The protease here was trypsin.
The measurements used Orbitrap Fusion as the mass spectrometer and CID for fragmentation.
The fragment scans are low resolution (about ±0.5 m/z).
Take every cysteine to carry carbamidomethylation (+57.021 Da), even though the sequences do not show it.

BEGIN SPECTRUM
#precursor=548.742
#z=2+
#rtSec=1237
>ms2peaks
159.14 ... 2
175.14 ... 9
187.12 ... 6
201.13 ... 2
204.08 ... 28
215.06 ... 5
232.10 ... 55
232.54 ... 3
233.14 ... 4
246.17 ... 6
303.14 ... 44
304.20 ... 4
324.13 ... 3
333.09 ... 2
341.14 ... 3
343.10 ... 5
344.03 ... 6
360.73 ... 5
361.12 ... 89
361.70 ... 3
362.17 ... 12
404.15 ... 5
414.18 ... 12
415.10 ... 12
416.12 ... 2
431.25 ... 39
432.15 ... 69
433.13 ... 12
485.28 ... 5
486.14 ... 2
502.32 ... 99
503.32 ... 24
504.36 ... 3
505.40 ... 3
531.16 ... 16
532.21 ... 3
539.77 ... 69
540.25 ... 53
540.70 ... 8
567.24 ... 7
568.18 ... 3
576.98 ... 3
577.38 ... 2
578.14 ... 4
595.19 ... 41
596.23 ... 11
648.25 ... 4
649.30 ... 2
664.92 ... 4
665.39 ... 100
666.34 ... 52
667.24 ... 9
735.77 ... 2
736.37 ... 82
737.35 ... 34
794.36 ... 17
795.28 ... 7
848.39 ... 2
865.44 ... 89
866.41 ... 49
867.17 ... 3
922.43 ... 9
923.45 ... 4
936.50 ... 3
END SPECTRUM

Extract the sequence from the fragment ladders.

The precursor m/z of 548.742 at charge 2+ translates to a neutral mass of 1095.469 Da.

y series, C-terminal end first, starting from the mass of water plus a proton (19.018):
y1 175.14: +156.12 = R
y2 246.17: +71.03 = A
y3 303.14: +56.97 = G
y4 431.25: +128.11 = K/Q
y5 502.32: +71.07 = A
y6 665.39: +163.07 = Y
y7 736.37: +70.98 = A
y8 865.44: +129.07 = E
y9 936.50: +71.06 = A
Remainder from the last y ion to MH+: 159.98 = C(+57.02)

The b ions, taken from the N-terminus, build up from a proton (1.007):
b2 232.10: +231.09 = a gap that fits A + C(+57.02) (order open)
b3 361.12: +129.02 = E
b4 432.15: +71.03 = A
b5 595.19: +163.04 = Y
b7 794.36: +199.17 = a gap that fits A + K/Q (order open)
b 922.43: +128.07 = a gap that fits K/Q, or A + G (order open)
Interval from the last b ion to the full peptide (MH+ less H2O): 156.04 = R

Assigned peptide CAEAYAQGAR, theoretical mass 1095.477 Da. Telling K from Q takes more than these masses.

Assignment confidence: 0.99
Annotation: 175.14 y1, 204.08 a2, 232.10 b2, 246.17 y2, 303.14 y3, 343.10 b3-H2O, 361.12 b3, 404.15 a4, 414.18 b4-H2O or y4-NH3, 431.25 y4, 432.15 b4, 433.13 b4 M+1, 485.28 y5-NH3, 502.32 y5, 503.32 y5 M+1, 539.77 parent-H2O++, 567.24 a5, 595.19 b5, 596.23 b5 M+1, 665.39 y6, 736.37 y7, 737.35 y7 M+1, 794.36 b7, 795.28 b7 M+1, 848.39 y8-NH3, 865.44 y8, 866.41 y8 M+1, 922.43 b9, 923.45 b9 M+1, 936.50 y9